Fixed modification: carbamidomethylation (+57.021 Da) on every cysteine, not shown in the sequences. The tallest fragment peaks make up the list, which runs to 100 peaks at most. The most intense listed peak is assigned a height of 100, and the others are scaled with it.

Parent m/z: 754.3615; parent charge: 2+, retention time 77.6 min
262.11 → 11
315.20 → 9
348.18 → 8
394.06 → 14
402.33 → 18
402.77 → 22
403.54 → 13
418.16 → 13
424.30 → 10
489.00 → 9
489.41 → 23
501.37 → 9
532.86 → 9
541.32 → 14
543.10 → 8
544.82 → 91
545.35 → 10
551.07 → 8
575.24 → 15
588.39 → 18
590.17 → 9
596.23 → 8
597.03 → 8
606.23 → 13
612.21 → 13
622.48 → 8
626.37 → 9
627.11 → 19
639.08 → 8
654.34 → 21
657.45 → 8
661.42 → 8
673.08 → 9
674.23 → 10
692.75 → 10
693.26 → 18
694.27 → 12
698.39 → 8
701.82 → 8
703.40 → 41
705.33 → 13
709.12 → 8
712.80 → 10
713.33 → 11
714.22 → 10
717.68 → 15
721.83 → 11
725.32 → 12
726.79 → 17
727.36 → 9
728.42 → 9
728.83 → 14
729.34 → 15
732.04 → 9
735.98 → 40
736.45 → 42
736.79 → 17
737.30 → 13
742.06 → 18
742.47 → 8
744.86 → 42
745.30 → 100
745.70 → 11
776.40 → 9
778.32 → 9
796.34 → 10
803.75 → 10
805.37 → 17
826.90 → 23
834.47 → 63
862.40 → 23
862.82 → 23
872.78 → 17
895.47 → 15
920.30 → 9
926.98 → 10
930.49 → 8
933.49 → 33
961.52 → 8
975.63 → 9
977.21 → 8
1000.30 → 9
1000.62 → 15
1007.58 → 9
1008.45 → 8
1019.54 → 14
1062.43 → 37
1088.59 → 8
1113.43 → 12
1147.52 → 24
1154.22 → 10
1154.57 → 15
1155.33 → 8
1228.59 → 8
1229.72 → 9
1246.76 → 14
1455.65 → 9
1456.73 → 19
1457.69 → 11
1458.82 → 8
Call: ISNMEVMDVQVSR (0.99)
Mods: none
Molecular formula: C61H106N18O22S2
Error: -5.7 ppm
Matched intensity: 29%
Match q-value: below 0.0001
Order not fixed by the main ion series: I1-S2, S12-R13
Fragment annotation: 262.11: y2, 315.20: b3, 418.16: a4 or y7^2, 489.41: y4, 575.24: b5, 588.39: y5, 654.34: y11^2, 657.45: b6-NH3, 674.23: b6, 703.40: y6, 745.30: precursor-H2O^2, 805.37: b7, 834.47: y7, 933.49: y8, 1019.54: b9, 1062.43: y9, 1147.52: b10, 1228.59: b11-H2O

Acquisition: Sample organism: Prymnesium parvum. Digestion protease: trypsin. Instrument: Orbitrap Fusion, CID. MS2 resolution: low (0.5 m/z tolerance).